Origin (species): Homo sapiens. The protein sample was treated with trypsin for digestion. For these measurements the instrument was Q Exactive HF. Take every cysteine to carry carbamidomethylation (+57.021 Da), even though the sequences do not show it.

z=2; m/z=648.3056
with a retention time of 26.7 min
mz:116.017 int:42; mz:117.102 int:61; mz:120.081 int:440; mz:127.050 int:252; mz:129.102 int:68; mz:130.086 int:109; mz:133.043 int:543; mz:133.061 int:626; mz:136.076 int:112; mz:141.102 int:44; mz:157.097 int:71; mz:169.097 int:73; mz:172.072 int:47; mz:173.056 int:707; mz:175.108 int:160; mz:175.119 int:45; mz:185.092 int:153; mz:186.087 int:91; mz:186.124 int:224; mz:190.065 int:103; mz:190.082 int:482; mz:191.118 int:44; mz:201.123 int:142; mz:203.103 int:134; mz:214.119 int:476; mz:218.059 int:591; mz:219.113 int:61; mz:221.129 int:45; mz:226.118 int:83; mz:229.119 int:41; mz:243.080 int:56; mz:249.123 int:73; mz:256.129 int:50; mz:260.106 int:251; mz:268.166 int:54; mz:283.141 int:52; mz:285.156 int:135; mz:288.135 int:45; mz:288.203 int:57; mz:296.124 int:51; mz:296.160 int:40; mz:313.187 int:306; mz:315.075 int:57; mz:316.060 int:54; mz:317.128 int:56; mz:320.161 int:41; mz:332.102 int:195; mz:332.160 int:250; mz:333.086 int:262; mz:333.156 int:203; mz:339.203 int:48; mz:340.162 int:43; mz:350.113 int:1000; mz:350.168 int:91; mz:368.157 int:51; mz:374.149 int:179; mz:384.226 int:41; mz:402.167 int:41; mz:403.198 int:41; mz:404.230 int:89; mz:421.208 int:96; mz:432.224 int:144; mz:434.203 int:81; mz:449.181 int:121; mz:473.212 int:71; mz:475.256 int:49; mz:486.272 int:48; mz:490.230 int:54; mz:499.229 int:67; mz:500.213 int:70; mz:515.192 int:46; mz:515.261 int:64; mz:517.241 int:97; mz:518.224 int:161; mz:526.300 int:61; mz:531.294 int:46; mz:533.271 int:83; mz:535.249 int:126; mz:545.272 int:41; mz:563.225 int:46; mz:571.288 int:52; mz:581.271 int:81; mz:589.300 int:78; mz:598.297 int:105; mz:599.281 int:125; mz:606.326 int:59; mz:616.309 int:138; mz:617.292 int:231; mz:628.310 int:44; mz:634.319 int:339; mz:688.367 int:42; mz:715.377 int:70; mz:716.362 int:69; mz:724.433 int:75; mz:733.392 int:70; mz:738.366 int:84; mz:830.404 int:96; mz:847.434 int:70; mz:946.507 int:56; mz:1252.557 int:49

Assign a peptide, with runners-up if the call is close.
  TTFANVVNVCGN (confidence 99%)

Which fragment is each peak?
120.08 -> Imm-F; 133.04 -> Imm-C(cam); 133.06 -> y1; 172.07 -> y2-H2O; 173.06 -> y2-NH3; 175.11 -> a2; 185.09 -> b2-H2O; 186.09 -> internal AN; 186.12 -> internal NV-CO; 190.07 -> internal CG-CO; 190.08 -> y2; 191.12 -> internal FA-CO; 203.10 -> b2; 214.12 -> internal NV; 218.06 -> internal CG; 219.11 -> internal FA; 221.13 -> internal TF-CO; 249.12 -> internal TF; 260.11 -> internal VC; 285.16 -> internal ANV; 313.19 -> internal NVV; 317.13 -> internal VCG; 320.16 -> internal TFA; 332.10 -> y3-H2O; 332.16 -> b3-H2O; 333.09 -> y3-NH3; 333.16 -> internal FAN; 350.11 -> y3; 350.17 -> b3; 374.15 -> internal NVC; 384.23 -> internal ANVV; 403.20 -> b4-H2O; 421.21 -> b4; 432.22 -> internal FANV; 434.20 -> internal TFAN; 449.18 -> y4; 517.24 -> b5-H2O; 518.22 -> b5-NH3; 535.25 -> b5; 563.23 -> y5; 606.33 -> a6; 616.31 -> b6-H2O; 617.29 -> b6-NH3; 634.32 -> b6; 715.38 -> b7-H2O; 716.36 -> b7-NH3; 733.39 -> b7; 830.40 -> b8-NH3; 847.43 -> b8; 946.51 -> b9

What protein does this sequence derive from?
Non-secretory ribonuclease (RNASE2, P10153), residues 73 to 84 (other genes whose proteins hold it: 1).

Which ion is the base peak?
m/z 350.113: y3, the last 3 residues (CGN), charge 1+.

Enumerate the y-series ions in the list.
y1, y2, y3, y4 and y5.